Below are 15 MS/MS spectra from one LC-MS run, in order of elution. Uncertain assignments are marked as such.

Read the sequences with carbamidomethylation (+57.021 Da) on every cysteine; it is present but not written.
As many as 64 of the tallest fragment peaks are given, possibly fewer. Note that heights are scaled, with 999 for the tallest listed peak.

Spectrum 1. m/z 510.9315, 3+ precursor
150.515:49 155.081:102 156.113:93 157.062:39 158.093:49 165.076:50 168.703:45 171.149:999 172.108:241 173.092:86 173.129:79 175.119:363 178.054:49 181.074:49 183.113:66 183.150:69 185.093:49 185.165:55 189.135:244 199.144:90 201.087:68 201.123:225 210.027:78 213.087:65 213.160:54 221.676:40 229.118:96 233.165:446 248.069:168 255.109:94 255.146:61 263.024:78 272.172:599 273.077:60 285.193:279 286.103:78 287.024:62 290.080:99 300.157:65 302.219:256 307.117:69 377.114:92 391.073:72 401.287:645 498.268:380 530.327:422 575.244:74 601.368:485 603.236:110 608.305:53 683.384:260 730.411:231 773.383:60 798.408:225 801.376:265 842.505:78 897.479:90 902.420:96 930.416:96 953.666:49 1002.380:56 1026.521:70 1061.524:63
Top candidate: VVDRDSEEAEVIR[+14.0157]
Probability correct: 90%
Mods: methylation on R13
Protein's organism: Mus musculus
Assigned peaks:
* 189.135 = y(1)
* 302.219 = y(2)
* 401.287 = y(3)
* 530.327 = y(4)
* 601.368 = y(5)
* 730.411 = y(6)
* 1061.524 = y(9)
* 199.144 = b(2)
* 801.376 = b(7)
* 930.416 = b(8)
* 172.108 = y(1)-NH3
* 285.193 = y(2)-NH3
* 171.149 = a(2)
* 773.383 = a(7)
* 902.420 = a(8)
* 173.092 = int EA-CO
* 185.165 = int VI-CO
* 201.087 = int EA
* 201.123 = int EV-CO
* 213.160 = int VI
* 229.118 = int EV
* 300.157 = int AEV

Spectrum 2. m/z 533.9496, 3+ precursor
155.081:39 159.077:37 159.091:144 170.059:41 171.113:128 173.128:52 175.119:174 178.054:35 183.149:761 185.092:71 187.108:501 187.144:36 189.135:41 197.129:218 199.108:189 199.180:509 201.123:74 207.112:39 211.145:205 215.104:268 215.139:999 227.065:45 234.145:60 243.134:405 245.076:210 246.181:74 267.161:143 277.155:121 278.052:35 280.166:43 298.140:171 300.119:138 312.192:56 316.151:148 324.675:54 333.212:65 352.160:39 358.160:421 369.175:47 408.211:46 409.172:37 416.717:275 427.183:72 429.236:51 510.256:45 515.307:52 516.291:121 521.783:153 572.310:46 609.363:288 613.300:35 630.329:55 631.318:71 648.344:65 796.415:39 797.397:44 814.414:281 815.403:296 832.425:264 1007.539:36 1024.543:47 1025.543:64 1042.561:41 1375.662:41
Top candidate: IEDVTPIPSDSTR[+14.0157]R
Probability correct: 75%
Other candidates: IEDVTPIPSDSTRR[+14.0157] (prob. 10%)
Protein's organism: Mus musculus
Assigned peaks (best match):
* 175.119 = y(1)
* 267.161 = y(4)++
* 648.344 = y(5)
* 324.675 = y(5)++
* 832.425 = y(7)
* 416.717 = y(7)++
* 1042.561 = y(9)
* 521.783 = y(9)++
* 572.310 = y(10)++
* 243.134 = b(2)
* 358.160 = b(3)
* 515.307 = y(4)-H2O
* 516.291 = y(4)-NH3
* 630.329 = y(5)-H2O
* 631.318 = y(5)-NH3
* 814.414 = y(7)-H2O
* 815.403 = y(7)-NH3
* 1024.543 = y(9)-H2O
* 1025.543 = y(9)-NH3
* 215.139 = a(2)
* 171.113 = int TP-CO
* 173.128 = int VT-CO
* 183.149 = int PI-CO
* 185.092 = int PS
* 187.108 = int DV-CO
* 199.108 = int TP
* 201.123 = int VT
* 211.145 = int PI
* 215.104 = int DV
* 227.065 = int ED-H2O
* 245.076 = int ED
* 298.140 = int DVT-H2O
* 300.119 = int PSD
* 312.192 = int TPI
* 316.151 = int DVT
* 510.256 = int PIPSD

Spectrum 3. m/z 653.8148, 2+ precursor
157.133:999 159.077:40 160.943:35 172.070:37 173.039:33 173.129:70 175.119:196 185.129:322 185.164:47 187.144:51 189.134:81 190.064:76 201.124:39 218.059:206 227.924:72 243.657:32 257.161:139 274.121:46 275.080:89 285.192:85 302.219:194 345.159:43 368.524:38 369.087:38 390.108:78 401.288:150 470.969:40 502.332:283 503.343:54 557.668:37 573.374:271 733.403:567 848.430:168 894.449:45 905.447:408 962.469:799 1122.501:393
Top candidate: ALCGGDCATVLR[+14.0157]
Probability correct: 85%
Mods: methylation on R12
Protein's organism: Mus musculus
Assigned peaks:
* 189.134 = y(1)
* 302.219 = y(2)
* 401.288 = y(3)
* 502.332 = y(4)
* 573.374 = y(5)
* 733.403 = y(6)
* 848.430 = y(7)
* 905.447 = y(8)
* 962.469 = y(9)
* 1122.501 = y(10)
* 185.129 = b(2)
* 345.159 = b(3)
* 285.192 = y(2)-NH3
* 157.133 = a(2)
* 173.129 = int TV-CO
* 190.064 = int CG-CO
* 201.124 = int TV
* 218.059 = int CG
* 274.121 = int LC
* 275.080 = int CGG
* 390.108 = int CGGD

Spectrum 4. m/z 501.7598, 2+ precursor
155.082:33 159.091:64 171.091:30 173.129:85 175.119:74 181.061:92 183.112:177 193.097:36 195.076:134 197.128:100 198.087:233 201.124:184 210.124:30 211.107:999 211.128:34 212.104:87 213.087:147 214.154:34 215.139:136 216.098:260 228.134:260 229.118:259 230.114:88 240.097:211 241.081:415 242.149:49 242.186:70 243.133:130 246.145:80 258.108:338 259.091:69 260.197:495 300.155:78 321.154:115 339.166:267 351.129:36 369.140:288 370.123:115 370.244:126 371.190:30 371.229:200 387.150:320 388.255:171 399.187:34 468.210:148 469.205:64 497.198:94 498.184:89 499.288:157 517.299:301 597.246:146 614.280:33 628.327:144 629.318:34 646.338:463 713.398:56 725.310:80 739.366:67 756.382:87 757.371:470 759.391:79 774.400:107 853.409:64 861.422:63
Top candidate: [+27.9949]-LSQEEQLK
Probability correct: 90%
Mods: formylation on the N-terminus
Protein's organism: Mus musculus
Assigned peaks:
* 260.197 = y(2)
* 388.255 = y(3)
* 517.299 = y(4)
* 646.338 = y(5)
* 774.400 = y(6)
* 861.422 = y(7)
* 229.118 = b(2)
* 242.186 = y(2)-H2O
* 370.244 = y(3)-H2O
* 371.229 = y(3)-NH3
* 499.288 = y(4)-H2O
* 628.327 = y(5)-H2O
* 629.318 = y(5)-NH3
* 756.382 = y(6)-H2O
* 757.371 = y(6)-NH3
* 211.107 = b(2)-H2O
* 339.166 = b(3)-H2O
* 468.210 = b(4)-H2O
* 597.246 = b(5)-H2O
* 725.310 = b(6)-H2O
* 201.124 = a(2)
* 198.087 = int SQ-H2O
* 214.154 = int QL-CO
* 216.098 = int SQ
* 230.114 = int QE-CO
* 240.097 = int QE-H2O
* 241.081 = int EE-H2O
* 242.149 = int QL
* 258.108 = int QE
* 259.091 = int EE
* 369.140 = int QEE-H2O
* 371.190 = int EQL
* 387.150 = int QEE

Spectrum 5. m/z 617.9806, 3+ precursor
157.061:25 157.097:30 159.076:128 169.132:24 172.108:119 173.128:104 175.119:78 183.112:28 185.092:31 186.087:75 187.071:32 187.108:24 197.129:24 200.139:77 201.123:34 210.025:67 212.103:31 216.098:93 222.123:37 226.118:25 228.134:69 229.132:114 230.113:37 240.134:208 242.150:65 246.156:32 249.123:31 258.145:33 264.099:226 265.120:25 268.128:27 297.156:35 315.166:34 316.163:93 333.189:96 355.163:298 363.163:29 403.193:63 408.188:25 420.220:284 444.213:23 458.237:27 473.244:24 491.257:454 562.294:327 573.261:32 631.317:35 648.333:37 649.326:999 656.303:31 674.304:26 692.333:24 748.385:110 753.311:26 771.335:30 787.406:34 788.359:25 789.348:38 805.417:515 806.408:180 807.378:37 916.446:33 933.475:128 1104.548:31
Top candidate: EKGEFTNLQGVSAASSGR[+14.0157]
Probability correct: 75%
Assigned peaks:
* 246.156 = y(2)
* 333.189 = y(3)
* 420.220 = y(4)
* 491.257 = y(5)
* 562.294 = y(6)
* 649.326 = y(7)
* 805.417 = y(9)
* 933.475 = y(10)
* 258.145 = b(2)
* 315.166 = b(3)
* 444.213 = b(4)
* 172.108 = y(1)-NH3
* 229.132 = y(2)-NH3
* 316.163 = y(3)-NH3
* 403.193 = y(4)-NH3
* 473.244 = y(5)-H2O
* 787.406 = y(9)-H2O
* 916.446 = y(10)-NH3
* 458.237 = y(10)-H2O++
* 240.134 = b(2)-H2O
* 297.156 = b(3)-H2O
* 788.359 = b(7)-H2O
* 789.348 = b(7)-NH3
* 157.097 = int GV
* 159.076 = int SA
* 186.087 = int QG
* 187.071 = int GE
* 187.108 = int VS
* 200.139 = int NL-CO
* 212.103 = int SAA-H2O
* 216.098 = int TN
* 228.134 = int NL
* 230.113 = int SAA
* 242.150 = int LQ
* 249.123 = int FT

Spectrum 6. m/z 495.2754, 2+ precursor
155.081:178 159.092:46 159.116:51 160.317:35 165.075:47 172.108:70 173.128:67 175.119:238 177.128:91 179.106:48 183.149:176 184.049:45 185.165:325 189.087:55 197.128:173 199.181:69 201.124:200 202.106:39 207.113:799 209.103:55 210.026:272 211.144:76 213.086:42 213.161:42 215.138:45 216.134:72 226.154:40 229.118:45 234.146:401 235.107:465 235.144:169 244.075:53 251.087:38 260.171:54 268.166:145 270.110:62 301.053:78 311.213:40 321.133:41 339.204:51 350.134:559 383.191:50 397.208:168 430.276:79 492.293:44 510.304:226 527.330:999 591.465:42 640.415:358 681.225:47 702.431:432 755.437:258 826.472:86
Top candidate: YADLPGIAR[+14.0157]
Probability correct: 80%
Assigned peaks:
* 260.171 = y(2)
* 430.276 = y(4)
* 527.330 = y(5)
* 640.415 = y(6)
* 755.437 = y(7)
* 826.472 = y(8)
* 235.107 = b(2)
* 350.134 = b(3)
* 172.108 = y(1)-NH3
* 510.304 = y(5)-NH3
* 207.113 = a(2)
* 155.081 = int PG
* 183.149 = int LP-CO
* 201.124 = int DL-CO
* 211.144 = int LP
* 229.118 = int DL
* 268.166 = int LPG
* 339.204 = int PGIA
* 383.191 = int DLPG
* 397.208 = int ADLP

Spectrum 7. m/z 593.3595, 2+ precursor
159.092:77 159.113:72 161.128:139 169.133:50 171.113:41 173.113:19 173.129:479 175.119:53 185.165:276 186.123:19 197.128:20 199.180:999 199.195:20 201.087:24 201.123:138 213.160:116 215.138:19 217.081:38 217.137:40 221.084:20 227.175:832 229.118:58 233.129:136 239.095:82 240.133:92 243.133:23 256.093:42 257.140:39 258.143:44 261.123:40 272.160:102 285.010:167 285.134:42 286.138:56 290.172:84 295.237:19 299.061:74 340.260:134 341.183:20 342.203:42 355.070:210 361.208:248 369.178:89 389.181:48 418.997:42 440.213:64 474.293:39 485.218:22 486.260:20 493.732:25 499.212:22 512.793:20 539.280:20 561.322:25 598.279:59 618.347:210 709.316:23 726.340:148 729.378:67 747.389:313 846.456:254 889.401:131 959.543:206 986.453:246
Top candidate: LLLVEGSIAEK[+14.0157]
Probability correct: 60%
Other candidates: LLLVEGSIAE[+14.0157]K (prob. 30%)
Protein's organism: Mus musculus
Assigned peaks (best match):
* 161.128 = y(1)
* 290.172 = y(2)
* 361.208 = y(3)
* 474.293 = y(4)
* 561.322 = y(5)
* 618.347 = y(6)
* 747.389 = y(7)
* 846.456 = y(8)
* 959.543 = y(9)
* 227.175 = b(2)
* 340.260 = b(3)
* 272.160 = y(2)-H2O
* 729.378 = y(7)-H2O
* 199.180 = a(2)
* 173.129 = int SI-CO
* 185.165 = int LV-CO
* 201.087 = int AE
* 201.123 = int SI
* 213.160 = int LV
* 229.118 = int VE
* 240.133 = int GSI-H2O
* 258.143 = int GSI
* 286.138 = int VEG
* 342.203 = int LVE

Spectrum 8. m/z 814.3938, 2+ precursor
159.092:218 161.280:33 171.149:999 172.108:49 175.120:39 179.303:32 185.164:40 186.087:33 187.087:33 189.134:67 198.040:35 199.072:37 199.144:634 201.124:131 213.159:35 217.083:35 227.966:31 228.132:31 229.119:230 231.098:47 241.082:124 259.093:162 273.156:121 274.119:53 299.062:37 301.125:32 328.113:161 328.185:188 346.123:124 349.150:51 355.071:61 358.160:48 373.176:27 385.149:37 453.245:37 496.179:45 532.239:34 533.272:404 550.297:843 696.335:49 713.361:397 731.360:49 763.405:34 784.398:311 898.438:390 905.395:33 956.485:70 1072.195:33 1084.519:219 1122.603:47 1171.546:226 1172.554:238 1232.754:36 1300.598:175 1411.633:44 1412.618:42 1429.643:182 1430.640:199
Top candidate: VVEESWNAYPYTR[+14.0157]
Probability correct: 90%
Mods: methylation on R13
Protein's organism: Mus musculus
Assigned peaks:
* 189.134 = y(1)
* 453.245 = y(3)
* 550.297 = y(4)
* 713.361 = y(5)
* 784.398 = y(6)
* 898.438 = y(7)
* 1084.519 = y(8)
* 1171.546 = y(9)
* 1300.598 = y(10)
* 1429.643 = y(11)
* 199.144 = b(2)
* 328.185 = b(3)
* 172.108 = y(1)-NH3
* 273.156 = y(2)-NH3
* 533.272 = y(4)-NH3
* 696.335 = y(5)-NH3
* 1411.633 = y(11)-H2O
* 1412.618 = y(11)-NH3
* 171.149 = a(2)
* 186.087 = int NA
* 199.072 = int ES-H2O
* 201.124 = int VE-CO
* 217.083 = int ES
* 229.119 = int VE
* 231.098 = int EE-CO
* 241.082 = int EE-H2O
* 259.093 = int EE
* 274.119 = int SW
* 328.113 = int EES-H2O
* 346.123 = int EES
* 349.150 = int NAY
* 358.160 = int VEE
* 159.092 = imm W
* 1172.554 = y(9) 13C
* 1430.640 = y(11) 13C

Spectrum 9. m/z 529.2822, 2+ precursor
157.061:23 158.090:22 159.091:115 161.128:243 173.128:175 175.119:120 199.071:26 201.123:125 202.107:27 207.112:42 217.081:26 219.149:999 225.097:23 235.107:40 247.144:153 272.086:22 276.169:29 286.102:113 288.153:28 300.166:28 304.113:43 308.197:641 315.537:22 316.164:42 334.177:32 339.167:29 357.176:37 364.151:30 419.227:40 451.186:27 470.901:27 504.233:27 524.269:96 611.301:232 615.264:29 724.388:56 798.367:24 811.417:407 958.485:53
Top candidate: no peptide assigned

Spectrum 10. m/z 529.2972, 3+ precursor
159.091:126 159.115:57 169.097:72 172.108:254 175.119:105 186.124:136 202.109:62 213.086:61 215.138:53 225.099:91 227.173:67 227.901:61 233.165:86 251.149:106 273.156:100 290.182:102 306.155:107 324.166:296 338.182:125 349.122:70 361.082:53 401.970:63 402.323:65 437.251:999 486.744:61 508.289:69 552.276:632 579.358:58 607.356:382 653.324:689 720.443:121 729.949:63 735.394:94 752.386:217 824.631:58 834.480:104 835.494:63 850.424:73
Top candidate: VSHLLGINVTDFTR[+14.0157]
Probability correct: 75%
Other candidates: VSHLLGINVTD[+14.0157]FTR (prob. 10%)
Protein's organism: Mus musculus
Assigned peaks (best match):
* 290.182 = y(2)
* 552.276 = y(4)
* 653.324 = y(5)
* 752.386 = y(6)
* 324.166 = b(3)
* 437.251 = b(4)
* 607.356 = b(6)
* 720.443 = b(7)
* 834.480 = b(8)
* 172.108 = y(1)-NH3
* 273.156 = y(2)-NH3
* 735.394 = y(13)-NH3++
* 169.097 = b(2)-H2O
* 306.155 = b(3)-H2O
* 159.115 = a(2)
* 579.358 = a(6)
* 225.099 = int SH
* 227.173 = int LL
* 251.149 = int HL
* 338.182 = int SHL

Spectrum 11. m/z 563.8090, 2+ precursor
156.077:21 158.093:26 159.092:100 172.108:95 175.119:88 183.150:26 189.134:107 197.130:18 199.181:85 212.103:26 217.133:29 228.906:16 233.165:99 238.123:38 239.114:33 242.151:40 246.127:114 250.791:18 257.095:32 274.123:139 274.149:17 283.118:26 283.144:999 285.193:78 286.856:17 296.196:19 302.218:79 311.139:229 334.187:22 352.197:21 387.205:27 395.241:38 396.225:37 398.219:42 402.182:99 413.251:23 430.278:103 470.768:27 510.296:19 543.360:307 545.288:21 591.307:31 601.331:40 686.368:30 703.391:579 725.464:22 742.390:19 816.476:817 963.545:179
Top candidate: YFLCLQLR[+14.0157]
Probability correct: 85%
Mods: methylation on R8
Protein's organism: Mus musculus
Assigned peaks:
* 189.134 = y(1)
* 302.218 = y(2)
* 430.278 = y(3)
* 543.360 = y(4)
* 703.391 = y(5)
* 352.197 = y(5)++
* 816.476 = y(6)
* 963.545 = y(7)
* 311.139 = b(2)
* 172.108 = y(1)-NH3
* 285.193 = y(2)-NH3
* 413.251 = y(3)-NH3
* 686.368 = y(5)-NH3
* 283.144 = a(2)
* 396.225 = a(3)
* 242.151 = int LQ
* 246.127 = int LC-CO
* 274.123 = int LC
* 387.205 = int LCL
* 402.182 = int CLQ

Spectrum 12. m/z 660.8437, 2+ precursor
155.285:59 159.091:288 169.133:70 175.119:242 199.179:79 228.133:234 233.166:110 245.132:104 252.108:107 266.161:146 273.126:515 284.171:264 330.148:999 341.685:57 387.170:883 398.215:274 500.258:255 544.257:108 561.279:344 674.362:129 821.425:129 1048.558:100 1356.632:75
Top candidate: [+27.9949]-MIGGLFIYNHK
Probability correct: 90%
Mods: formylation on the N-terminus
Protein's organism: Mus musculus
Assigned peaks:
* 284.171 = y(2)
* 398.215 = y(3)
* 561.279 = y(4)
* 674.362 = y(5)
* 821.425 = y(6)
* 1048.558 = y(9)
* 273.126 = b(2)
* 330.148 = b(3)
* 387.170 = b(4)
* 500.258 = b(5)
* 266.161 = y(2)-H2O
* 544.257 = y(4)-NH3
* 245.132 = a(2)
* 228.133 = int IGG
* 252.108 = int NH

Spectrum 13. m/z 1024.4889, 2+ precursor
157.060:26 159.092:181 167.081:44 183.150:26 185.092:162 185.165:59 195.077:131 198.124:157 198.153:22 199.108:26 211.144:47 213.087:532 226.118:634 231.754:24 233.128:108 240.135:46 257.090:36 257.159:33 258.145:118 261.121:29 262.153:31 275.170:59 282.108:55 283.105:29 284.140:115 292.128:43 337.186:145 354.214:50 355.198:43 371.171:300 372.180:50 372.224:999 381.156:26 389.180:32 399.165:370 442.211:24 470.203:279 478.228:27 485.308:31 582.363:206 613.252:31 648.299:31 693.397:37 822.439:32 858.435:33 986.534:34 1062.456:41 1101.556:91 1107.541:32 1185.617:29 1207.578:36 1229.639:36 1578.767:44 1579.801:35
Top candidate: [+27.9949]-SPWASDFKDFQEPLPQK
Probability correct: 90%
Mods: formylation on the N-terminus
Protein's organism: Mus musculus
Assigned peaks:
* 275.170 = y(2)
* 372.224 = y(3)
* 485.308 = y(4)
* 582.363 = y(5)
* 986.534 = y(8)
* 1101.556 = y(9)
* 1229.639 = y(10)
* 1578.767 = y(13)
* 213.087 = b(2)
* 399.165 = b(3)
* 470.203 = b(4)
* 1062.456 = b(9)
* 257.159 = y(2)-H2O
* 258.145 = y(2)-NH3
* 354.214 = y(3)-H2O
* 355.198 = y(3)-NH3
* 693.397 = y(6)-H2O
* 822.439 = y(7)-NH3
* 195.077 = b(2)-H2O
* 381.156 = b(3)-H2O
* 185.092 = a(2)
* 371.171 = a(3)
* 442.211 = a(4)
* 183.150 = int PL-CO
* 198.124 = int PQ-CO
* 211.144 = int PL
* 226.118 = int PQ
* 284.140 = int PW
* 478.228 = int SDFK
* 159.092 = imm W

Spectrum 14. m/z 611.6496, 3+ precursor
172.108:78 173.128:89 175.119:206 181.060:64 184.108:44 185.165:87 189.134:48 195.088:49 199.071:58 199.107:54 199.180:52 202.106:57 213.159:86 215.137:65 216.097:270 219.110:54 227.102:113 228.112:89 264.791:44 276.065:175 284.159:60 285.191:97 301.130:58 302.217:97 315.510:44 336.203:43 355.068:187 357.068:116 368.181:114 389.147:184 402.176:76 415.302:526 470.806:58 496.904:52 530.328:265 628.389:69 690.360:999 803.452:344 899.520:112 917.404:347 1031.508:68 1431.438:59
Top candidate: SQVTHYSNLLCDLLR[+14.0157]
Probability correct: 85%
Mods: methylation on R15
Protein's organism: Mus musculus
Assigned peaks:
* 189.134 = y(1)
* 302.217 = y(2)
* 415.302 = y(3)
* 530.328 = y(4)
* 690.360 = y(5)
* 803.452 = y(6)
* 216.097 = b(2)
* 917.404 = b(8)
* 172.108 = y(1)-NH3
* 285.191 = y(2)-NH3
* 199.071 = b(2)-NH3
* 276.065 = int CD
* 301.130 = int HY
* 389.147 = int LCD
* 402.176 = int THY

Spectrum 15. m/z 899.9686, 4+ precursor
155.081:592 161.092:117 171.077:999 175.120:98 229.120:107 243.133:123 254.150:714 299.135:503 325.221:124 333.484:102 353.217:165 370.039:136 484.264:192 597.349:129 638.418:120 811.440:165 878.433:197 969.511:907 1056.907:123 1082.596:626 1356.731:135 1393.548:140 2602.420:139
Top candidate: STQPGVVASQVLDLRDEEFAVSSVLASDVIHATR
Probability correct: 25%
Other candidates: GPVFSVPVGEIKPQGVYDIPPTQGVYAIPPSACR via the M+1 peak (prob. 15%); GPVFSVPVGEIKPQGVYDIPPTQ[+0.9840]GVYAIPPSACR (prob. 10%); GPVFSVPVGEIKPQ[+0.9840]GVYDIPPTQGVYAIPPSACR (prob. 5%)
Assigned peaks (best match):
* 175.120 = y(1)
* 484.264 = y(4)
* 597.349 = y(5)
* 811.440 = y(7)
* 969.511 = y(9)
* 1082.596 = y(10)
* 171.077 = b(2)-H2O
* 299.135 = b(3)-H2O
* 161.092 = a(2)
* 155.081 = int PG
* 229.120 = int LD
* 254.150 = int PGV
* 353.217 = int PGVV

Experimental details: Organism of origin: Mus musculus. The study built a mouse with a hemagglutinin (HA) tag inserted specifically into the short dystrophin product Dp71, to follow native Dp71 expression in the brain. Anti-HA pull-downs were used to find Dp71 binding partners in synaptic and glial complexes. The one run deposited comes from the tag-insertion (transgenic) mouse. Digestion enzyme: trypsin. These are HCD spectra acquired on Q Exactive.